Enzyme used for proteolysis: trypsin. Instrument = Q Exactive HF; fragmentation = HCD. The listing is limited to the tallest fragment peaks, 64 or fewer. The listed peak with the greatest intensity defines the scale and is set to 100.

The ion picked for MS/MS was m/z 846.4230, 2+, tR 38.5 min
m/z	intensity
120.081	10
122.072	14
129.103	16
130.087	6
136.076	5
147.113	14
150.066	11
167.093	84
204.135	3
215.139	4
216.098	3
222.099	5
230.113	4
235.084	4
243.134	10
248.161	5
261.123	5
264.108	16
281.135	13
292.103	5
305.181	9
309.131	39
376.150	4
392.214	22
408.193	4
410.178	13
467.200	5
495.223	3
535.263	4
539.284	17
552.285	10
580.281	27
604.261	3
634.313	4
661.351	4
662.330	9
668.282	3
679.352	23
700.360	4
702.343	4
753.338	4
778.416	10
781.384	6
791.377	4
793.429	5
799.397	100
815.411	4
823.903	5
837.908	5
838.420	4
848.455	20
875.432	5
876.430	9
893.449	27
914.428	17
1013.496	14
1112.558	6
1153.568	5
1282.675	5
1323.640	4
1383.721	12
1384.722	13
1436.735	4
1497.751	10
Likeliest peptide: [Carbamidomethyl]-HNTGLVVDPYFSGTK (confidence 0.55); alternatively H[Carbamidomethyl]NTGLVVDPYFSGTK (confidence 0.35)
Precursor neutral mass: 1690.831 Da
Marked peaks under the best match: y7 (799.397); a1 (167.093); b2 (309.131); b8 (893.449); b5 (580.281); b6 (679.352); y4 (392.214); y8 (914.428); y5 (539.284); y1-H2O (129.103); y1 (147.113); y9 (1013.496); b3 (410.178); a2 (281.135); y13 iso1 (1384.722); y13 (1383.721); a5 (552.285); immonium F (120.081); y14 (1497.751); b7 (778.416); y3 (305.181); b6-NH3 (662.330); b8-NH3 (876.430); y7-H2O (781.384); y10 (1112.558); y1-NH3 (130.087); p-NH3++ (837.908); b4 (467.200); b10 (1153.568); int(PY) (261.123); y2 (248.161); b8-H2O (875.432); immonium Y (136.076); b2-NH3 (292.103); y12 (1282.675); b6-H2O (661.351); int(DPY) (376.150); int(PYF) (408.193); y6 (702.343); int(NT) (216.098); int(PYFS) (495.223)